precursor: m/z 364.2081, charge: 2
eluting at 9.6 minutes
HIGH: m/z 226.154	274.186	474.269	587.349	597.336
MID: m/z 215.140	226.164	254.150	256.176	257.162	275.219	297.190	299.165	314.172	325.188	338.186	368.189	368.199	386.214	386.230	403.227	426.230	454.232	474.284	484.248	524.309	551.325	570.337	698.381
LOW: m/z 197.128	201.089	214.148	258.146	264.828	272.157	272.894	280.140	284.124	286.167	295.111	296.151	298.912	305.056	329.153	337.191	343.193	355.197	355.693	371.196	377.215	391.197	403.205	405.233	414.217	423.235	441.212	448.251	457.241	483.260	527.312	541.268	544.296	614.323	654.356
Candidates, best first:
  PVGPTTR, probability 60%
  something else, probability 40%
Measured neutral mass: 726.402 Da
Marked peaks:
197.128	b2
226.154	a3
254.150	b3
355.197	prec-H2O++
355.693	prec-NH3++
377.215	y3
457.241	y4-NH3
474.269	y4

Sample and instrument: The sample material stems from Caulobacter vibrioides NA1000. Recorded for this sample: strain: NA1000; medium: PYE. Protease for the digest: trypsin. MS used: timsTOF Pro.